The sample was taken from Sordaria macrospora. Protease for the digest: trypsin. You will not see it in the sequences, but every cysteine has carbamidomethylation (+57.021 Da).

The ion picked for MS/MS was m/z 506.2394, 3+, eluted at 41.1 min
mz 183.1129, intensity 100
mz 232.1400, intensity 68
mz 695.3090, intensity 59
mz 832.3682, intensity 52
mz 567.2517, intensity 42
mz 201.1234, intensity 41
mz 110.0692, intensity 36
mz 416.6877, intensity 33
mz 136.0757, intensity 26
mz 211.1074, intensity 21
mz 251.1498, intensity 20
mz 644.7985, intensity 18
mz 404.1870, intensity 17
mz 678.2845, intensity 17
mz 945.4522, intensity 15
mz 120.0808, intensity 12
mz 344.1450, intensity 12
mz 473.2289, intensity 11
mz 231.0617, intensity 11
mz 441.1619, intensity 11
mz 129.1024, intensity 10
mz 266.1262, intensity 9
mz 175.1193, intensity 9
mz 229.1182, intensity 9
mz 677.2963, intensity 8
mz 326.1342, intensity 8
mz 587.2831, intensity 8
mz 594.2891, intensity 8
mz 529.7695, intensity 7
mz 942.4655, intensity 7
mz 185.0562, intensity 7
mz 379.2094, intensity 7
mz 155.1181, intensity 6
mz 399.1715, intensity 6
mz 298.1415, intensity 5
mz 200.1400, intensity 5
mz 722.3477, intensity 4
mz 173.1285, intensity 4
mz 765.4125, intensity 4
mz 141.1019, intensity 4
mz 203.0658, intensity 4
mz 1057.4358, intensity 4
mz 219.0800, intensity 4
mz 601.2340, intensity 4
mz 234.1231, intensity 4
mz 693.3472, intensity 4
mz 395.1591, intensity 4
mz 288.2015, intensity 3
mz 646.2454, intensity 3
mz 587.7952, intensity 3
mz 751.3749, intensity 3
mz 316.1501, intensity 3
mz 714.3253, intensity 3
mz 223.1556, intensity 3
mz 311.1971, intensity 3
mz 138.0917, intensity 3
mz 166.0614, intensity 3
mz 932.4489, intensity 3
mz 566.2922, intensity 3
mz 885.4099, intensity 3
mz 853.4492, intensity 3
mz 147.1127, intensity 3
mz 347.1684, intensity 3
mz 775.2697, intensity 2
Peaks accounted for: y1 = 175.12 | y2 = 232.14 | y3 = 347.17 | y4 = 404.19 | y5 = 567.25 | y6 = 695.31 | y7 = 832.37 | y7(2+) = 416.69 | y8 = 945.45 | y8(2+) = 473.23 | y9(2+) = 529.77 | y10(2+) = 587.28 | y11(2+) = 644.80 | b2 = 229.12 | b3 = 344.15 | y6-H2O = 677.30 | y6-NH3 = 678.28 | b2-H2O = 211.11 | b3-H2O = 326.13 | b4-H2O = 441.16 | b8-H2O = 932.45 | a2 = 201.12 | a3 = 316.15 | int(DD-CO) = 203.07 | int(LH-CO) = 223.16 | int(DD) = 231.06 | int(LH) = 251.15 | int(HQ) = 266.13 | int(LHQ) = 379.21 | Imm-H = 110.07 | Imm-Y = 136.08
Call: EVDDILHQYGDGR
Chance of being right: 99%
Modified residues: none
Elemental formula: C64H97N19O24
Intensity explained: 71%
Cleavages seen: 11 of 12
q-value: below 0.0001
Taxon: Sordaria macrospora
Neutral mass: 1515.696 Da
Residues whose order the peaks leave open: E1-V2